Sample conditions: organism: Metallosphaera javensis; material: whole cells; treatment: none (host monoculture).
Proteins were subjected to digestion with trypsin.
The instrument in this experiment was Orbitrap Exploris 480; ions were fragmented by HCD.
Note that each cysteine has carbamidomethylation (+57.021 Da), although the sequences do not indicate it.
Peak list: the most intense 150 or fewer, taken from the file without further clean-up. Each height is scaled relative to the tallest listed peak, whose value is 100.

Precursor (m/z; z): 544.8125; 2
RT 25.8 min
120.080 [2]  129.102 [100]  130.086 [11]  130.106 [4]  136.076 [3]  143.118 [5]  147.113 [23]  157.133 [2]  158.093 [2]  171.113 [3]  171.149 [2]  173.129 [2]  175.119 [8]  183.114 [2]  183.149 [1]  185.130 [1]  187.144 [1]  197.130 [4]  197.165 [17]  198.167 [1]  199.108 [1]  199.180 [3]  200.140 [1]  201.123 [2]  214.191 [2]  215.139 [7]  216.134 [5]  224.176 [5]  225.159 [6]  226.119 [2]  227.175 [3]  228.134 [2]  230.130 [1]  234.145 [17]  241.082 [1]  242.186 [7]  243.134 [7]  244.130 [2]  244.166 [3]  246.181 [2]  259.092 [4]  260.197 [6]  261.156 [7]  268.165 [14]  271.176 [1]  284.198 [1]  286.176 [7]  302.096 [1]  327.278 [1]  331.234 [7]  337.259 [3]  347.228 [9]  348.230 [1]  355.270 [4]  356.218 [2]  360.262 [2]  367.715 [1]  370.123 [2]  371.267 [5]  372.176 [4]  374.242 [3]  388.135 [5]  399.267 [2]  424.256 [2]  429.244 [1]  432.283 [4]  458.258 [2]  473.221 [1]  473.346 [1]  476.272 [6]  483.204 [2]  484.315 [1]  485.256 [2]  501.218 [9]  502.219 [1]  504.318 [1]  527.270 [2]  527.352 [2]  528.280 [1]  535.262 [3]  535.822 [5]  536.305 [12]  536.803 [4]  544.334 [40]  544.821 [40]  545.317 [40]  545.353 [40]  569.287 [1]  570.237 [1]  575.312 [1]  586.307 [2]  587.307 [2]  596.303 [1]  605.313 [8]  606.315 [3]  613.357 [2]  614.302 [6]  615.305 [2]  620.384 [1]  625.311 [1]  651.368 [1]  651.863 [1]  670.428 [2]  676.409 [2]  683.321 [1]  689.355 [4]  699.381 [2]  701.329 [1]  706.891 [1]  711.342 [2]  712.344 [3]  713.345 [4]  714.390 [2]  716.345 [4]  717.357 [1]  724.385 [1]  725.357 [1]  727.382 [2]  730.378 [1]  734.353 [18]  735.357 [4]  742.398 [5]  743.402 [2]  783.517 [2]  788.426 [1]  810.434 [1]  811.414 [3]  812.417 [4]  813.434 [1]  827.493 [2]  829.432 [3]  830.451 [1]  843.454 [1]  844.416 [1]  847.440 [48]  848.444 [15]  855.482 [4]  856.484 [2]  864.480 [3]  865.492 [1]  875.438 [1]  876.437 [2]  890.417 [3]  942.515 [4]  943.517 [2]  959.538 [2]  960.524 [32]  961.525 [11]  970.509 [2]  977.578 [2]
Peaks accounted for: y1-H2O (129.102), y7 (847.440), y8 (960.524), y1 (147.113), y6 (734.353), y2 (234.145), y7 isotope (848.444), precursor-NH3++ (536.305), y1-NH3 (130.086), y8 isotope (961.525), int IEEE (501.218), y3 (347.228), y5 (605.313), b2 (242.186), int IE-CO (215.139), int IE (243.134), b2-NH3 (225.159), y4 (476.272), b6 (742.398), y2-H2O (216.134), int EEE (388.135), b2-H2O (224.176), int IEE (372.176), y6 isotope (735.357), y1-H2O isotope (130.106), b8 (942.515), y6-H2O (716.345), b7 (855.482), precursor-NH3++ isotope (536.803), int EE (259.092), b3 (355.270), int LI-CO (199.180), int LI (227.175), y5 isotope (606.315), b3-H2O (337.259), y7-H2O (829.432), a2 (214.191), int EEE-H2O (370.123), int LS-CO (173.129), int LS (201.123), a7 (827.493), b5 (613.357), b6 isotope (743.402), int LIE (356.218), y4-H2O (458.258), b8 isotope (943.517), b7 isotope (856.484), int LS-H2O (183.114), a3 (327.278), int EE-H2O (241.082), b6-H2O (724.385), b4 (484.315), int IEEE isotope (502.219), y3 isotope (348.230)
Peptide: KLIEEELSK
Match probability: 99%
PTMs: none | Chemical formula: C48H85N11O17 | Calculated monoisotopic mass: 1087.6125 Da | Error: -1.9 ppm | Matched intensity: 53% | Cleavages seen: 8 of 8 | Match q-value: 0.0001